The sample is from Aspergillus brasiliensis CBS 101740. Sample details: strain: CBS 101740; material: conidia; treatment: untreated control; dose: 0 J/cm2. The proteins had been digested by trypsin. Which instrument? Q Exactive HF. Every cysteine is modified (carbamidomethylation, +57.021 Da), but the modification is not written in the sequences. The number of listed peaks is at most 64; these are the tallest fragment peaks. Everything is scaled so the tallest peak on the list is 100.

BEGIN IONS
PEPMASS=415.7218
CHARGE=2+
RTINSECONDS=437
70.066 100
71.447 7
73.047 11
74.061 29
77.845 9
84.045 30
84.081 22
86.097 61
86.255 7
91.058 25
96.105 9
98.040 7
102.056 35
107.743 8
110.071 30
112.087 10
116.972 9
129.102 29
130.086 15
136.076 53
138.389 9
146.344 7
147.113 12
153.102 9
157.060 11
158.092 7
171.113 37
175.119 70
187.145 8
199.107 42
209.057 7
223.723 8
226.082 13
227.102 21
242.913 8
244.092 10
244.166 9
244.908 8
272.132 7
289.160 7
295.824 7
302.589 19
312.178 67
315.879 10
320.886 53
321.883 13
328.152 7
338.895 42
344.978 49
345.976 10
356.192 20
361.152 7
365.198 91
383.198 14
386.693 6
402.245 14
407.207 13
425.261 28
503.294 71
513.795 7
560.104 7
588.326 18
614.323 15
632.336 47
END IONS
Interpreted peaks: 175.12 -> y1 | 289.16 -> y2 | 402.25 -> y3 | 503.29 -> y4 | 632.34 -> y5 | 365.20 -> y6²⁺ | 199.11 -> b2 | 328.15 -> b3 | 158.09 -> y1-NH3 | 272.13 -> y2-NH3 | 614.32 -> y5-H2O | 356.19 -> y6-H2O²⁺ | 74.06 -> a1 | 171.11 -> a2 | 407.21 -> precursor-NH3²⁺ | 227.10 -> int(PE) | 70.07 -> imm(P) | 84.05 -> imm(E-H2O) | 86.10 -> imm(L/I) | 102.06 -> imm(E) | 112.09 -> imm(R-NH3)
Candidate peptides:
  TPETINR [0.99]
PTMs: none
Monoisotopic mass: 829.4294 Da
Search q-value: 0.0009
Protein match: Clathrin heavy chain (ASPBRDRAFT_75887, A0A1L9UI58)
Species: Aspergillus brasiliensis
Observed mass: 829.429 Da